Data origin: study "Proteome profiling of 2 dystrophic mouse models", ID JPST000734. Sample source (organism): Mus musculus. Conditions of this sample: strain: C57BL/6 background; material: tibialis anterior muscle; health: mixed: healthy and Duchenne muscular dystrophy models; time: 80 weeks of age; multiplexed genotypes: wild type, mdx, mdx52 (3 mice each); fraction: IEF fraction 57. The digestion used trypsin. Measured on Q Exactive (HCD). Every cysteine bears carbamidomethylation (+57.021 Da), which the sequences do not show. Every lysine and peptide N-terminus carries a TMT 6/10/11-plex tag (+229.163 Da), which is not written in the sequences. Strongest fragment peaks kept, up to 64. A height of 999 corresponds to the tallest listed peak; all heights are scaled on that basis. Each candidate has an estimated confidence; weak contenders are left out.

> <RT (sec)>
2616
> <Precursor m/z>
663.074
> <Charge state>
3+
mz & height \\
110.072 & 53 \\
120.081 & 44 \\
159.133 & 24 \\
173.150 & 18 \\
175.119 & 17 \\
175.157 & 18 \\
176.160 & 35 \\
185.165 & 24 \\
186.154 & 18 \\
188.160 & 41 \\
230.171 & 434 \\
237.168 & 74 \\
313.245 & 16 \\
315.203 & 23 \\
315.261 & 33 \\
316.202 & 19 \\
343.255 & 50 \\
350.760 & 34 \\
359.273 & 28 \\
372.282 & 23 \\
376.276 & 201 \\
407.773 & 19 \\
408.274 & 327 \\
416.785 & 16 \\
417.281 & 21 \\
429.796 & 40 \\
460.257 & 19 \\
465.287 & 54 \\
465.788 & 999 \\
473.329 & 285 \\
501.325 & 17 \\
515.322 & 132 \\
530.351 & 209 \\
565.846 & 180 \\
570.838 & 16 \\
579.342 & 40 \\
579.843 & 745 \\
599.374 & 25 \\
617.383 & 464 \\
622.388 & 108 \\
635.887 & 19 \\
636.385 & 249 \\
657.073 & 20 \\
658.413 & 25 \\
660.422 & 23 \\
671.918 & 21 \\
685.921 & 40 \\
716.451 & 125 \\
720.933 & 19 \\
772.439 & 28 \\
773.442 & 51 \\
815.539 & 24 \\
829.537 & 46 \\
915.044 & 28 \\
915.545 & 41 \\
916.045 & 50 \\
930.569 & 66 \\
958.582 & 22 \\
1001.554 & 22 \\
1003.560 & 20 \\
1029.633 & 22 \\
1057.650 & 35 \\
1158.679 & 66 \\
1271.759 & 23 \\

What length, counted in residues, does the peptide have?
The peptide is 12 residues long.

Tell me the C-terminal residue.
Residue: lysine (K).

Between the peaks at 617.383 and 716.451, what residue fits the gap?
The residue matching the gap of 99.068 is valine (V), residue mass 99.068.

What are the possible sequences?
LKDDVELVSGPK
Assignment confidence: confident
Other possibilities: nothing close

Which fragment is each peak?
y1 +K (376.276), y2 +P (473.329), y2^2+ (237.168), y3 +G (530.351), y4 +S (617.383), y5 +V (716.451), y6 +L (829.537), y7 +E (958.582), y8 +V (1057.650), b1 +L (343.255), b2^2+ +K (350.760), b3 +D (815.539), b3^2+ (408.274), b4 +D (930.569), b4^2+ (465.788), b5 +V (1029.633), b5^2+ (515.322), b6 +E (1158.679), b6^2+ (579.843), b7 +L (1271.759), b7^2+ (636.385), b8^2+ +V (685.921), y4-H2O (599.374), b6-H2O^2+ (570.838), a1 (315.261), precursor-H2O^3+ (657.073), tag ion (230.171)

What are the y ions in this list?
y1, y2, y3, y4, y5, y6, y7 and y8.